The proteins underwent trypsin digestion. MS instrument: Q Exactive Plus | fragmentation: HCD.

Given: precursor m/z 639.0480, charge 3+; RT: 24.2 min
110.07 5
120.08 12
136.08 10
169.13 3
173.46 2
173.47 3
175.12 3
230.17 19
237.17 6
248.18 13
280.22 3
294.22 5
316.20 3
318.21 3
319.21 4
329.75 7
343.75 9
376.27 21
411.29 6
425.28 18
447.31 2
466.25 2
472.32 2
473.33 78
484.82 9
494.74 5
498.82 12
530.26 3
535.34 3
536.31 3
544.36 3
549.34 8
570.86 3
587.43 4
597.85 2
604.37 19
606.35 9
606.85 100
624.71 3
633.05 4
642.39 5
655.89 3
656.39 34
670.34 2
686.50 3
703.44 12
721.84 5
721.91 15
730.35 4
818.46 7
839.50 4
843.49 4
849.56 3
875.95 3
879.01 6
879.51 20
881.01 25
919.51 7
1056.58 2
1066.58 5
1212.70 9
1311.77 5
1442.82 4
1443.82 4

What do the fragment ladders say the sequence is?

The precursor ion (m/z 639.0480, charge 3+) has a neutral mass of 1914.122 Da.

y series, read from the C-terminus, beginning at water plus a proton (19.018):
y1 376.27: +357.25 = K(+229.16)
y2 473.33: +97.06 = P
y3 604.37: +131.04 = M
y4 703.44: +99.07 = V
y5 818.46: +115.02 = D
y6 919.51: +101.05 = T
y7 1066.58: +147.07 = F
Gap from the last y ion to MH+: 848.55 = a gap (residues unknown)

b ions: N-terminus first, starting mass one proton (1.007):
b1 587.43: +586.42 = K(+229.16) with the terminal +229.16
b2 686.50: +99.07 = V
b3 849.56: +163.06 = Y
b? 1212.70: +363.14 = a gap (residues unknown)
b? 1311.77: +99.07 = V
b? 1442.82: +131.05 = M
MH+ less water exceeds the last b ion by 454.30, corresponding to a gap (could be K(+229.16) + P, in either order)

The matched peptide is [TMT6plex]-K[TMT6plex]VYFTDVMPK[TMT6plex], calculated mass 1914.126 Da.

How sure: secure
Ions assigned: {"imm F": 120.08, "imm Y": 136.08, "intact tag": 230.17, "y2++": 237.17, "b1++": 294.22, "b2++": 343.75, "y1": 376.27, "b3++": 425.28, "y2": 473.33, "b4++": 498.82, "b5++": 549.34, "b1": 587.43, "b6-H2O++": 597.85, "y3": 604.37, "b6++": 606.85, "precursor-H2O+++": 633.05, "b7++": 656.39, "b2": 686.50, "y4": 703.44, "b8++": 721.91, "y5": 818.46, "b3": 849.56, "y6": 919.51, "y7": 1066.58, "b6": 1212.70, "b7": 1311.77, "b8": 1442.82, "b8 M+1": 1443.82}